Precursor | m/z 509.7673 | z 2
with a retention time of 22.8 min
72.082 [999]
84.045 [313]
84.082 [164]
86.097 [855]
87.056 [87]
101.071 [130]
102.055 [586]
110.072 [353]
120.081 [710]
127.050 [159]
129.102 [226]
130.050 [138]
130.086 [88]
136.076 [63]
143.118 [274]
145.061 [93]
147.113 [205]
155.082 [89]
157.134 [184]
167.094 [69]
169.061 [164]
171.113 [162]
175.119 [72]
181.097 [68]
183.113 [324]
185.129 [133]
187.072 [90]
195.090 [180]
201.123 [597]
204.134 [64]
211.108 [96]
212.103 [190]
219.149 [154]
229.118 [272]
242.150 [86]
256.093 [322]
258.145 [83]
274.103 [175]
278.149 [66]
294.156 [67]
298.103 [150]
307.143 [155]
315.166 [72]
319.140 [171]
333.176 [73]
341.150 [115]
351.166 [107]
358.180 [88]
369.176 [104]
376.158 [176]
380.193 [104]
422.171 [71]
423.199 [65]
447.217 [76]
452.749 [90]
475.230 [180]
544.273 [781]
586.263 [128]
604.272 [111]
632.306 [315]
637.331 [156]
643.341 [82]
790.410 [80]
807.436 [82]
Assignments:
147.113 y1 +K
204.134 y2 +G
333.176 y3 +E
447.217 y4 +N
544.273 y5 +P
643.341 y6 +V
790.410 y7 +F
229.118 b2 +EV
129.102 y1-H2O
130.086 y1-NH3
315.166 y3-H2O
211.108 b2-H2O
358.180 b3-H2O
102.055 a1
201.123 a2
72.082 immonium V
84.045 immonium E-H2O
84.082 immonium K-NH3
87.056 immonium N
120.081 immonium F
Best hit: EVFVPNEGK
Assignment confidence: high
Molecular formula: C46H71N11O15
Error: +6.8 ppm
Share of listed intensity explained: 45%
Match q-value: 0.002
Order not fixed by the main ion series: E1-V2

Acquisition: The runs appear to be proteomic (1 µg total) injections of what may be sand samples, possibly extracted with acetic acid. They fall into two groups (e1 and e2) with three runs each. The digest was prepared with trypsin. Fragmentation mode: HCD.